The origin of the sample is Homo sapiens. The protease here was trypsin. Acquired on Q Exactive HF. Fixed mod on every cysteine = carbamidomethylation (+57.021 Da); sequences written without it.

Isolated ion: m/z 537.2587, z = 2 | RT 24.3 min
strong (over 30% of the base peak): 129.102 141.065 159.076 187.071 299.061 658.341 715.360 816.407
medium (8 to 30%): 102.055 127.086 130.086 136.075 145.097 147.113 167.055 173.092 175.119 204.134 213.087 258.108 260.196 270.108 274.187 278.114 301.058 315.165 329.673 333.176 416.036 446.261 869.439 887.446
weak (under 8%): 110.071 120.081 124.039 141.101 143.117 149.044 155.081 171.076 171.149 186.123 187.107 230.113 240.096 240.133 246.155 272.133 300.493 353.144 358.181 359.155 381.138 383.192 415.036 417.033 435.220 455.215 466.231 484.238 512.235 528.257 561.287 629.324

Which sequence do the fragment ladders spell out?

Charge 2+ and m/z 537.2587 put the neutral mass of the precursor at 1072.503 Da.

For the y series, read from the C-terminus and start from water plus a proton (19.018):
y1 147.113: +128.095 = K
y2 204.134: +57.021 = G
y3 333.176: +129.042 = E
y4 446.261: +113.085 = L/I
y5 561.287: +115.026 = D
y6 658.341: +97.054 = P
y7 715.360: +57.019 = G
y8 816.407: +101.047 = T
y9 887.446: +71.039 = A
From the last y ion up to MH+: 186.06 = a gap (could be W, or A + D, or E + G, in either order)

b series, N-terminal residue first, counted from a proton (1.007):
b? 187.071: +186.064 = a gap (could be W, or A + D, or E + G, in either order)
b? 258.108: +71.037 = A
b? 359.155: +101.047 = T

Reading, N- to C-terminus: [gap 186.064]ATGPDLEGK (unresolved stretches are given as masses). L is written for L/I.

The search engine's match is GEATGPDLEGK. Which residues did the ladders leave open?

186.064 Da is GE, whose residues add up to 186.064.
The peptide's calculated mass is 1072.504 Da.

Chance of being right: 99%
Ions assigned: {"E immonium": 102.055, "internal GP-CO": 127.086, "y1-H2O+": 129.102, "y1-NH3+": 130.086, "internal AT-CO": 145.097, "y1+": 147.113, "internal GP": 155.081, "a2+": 159.076, "internal AT": 173.092, "y2-H2O+": 186.123, "b2+": 187.071, "y2-NH3+": 187.107, "y2+": 204.134, "internal PD": 213.087, "a3+": 230.113, "b3-H2O+": 240.096, "b3+": 258.108, "internal GPD": 270.108, "y3-H2O+": 315.165, "y6++": 329.673, "y3+": 333.176, "y7++": 358.181, "b4+": 359.155, "internal GPDL": 383.192, "y9-H2O++": 435.220, "y4+": 446.261, "internal PDLE": 455.215, "internal PDLEG": 512.235, "prec-H2O++": 528.257, "y5+": 561.287, "y6+": 658.341, "y7+": 715.360, "y8+": 816.407, "y9-H2O+": 869.439, "y9+": 887.446}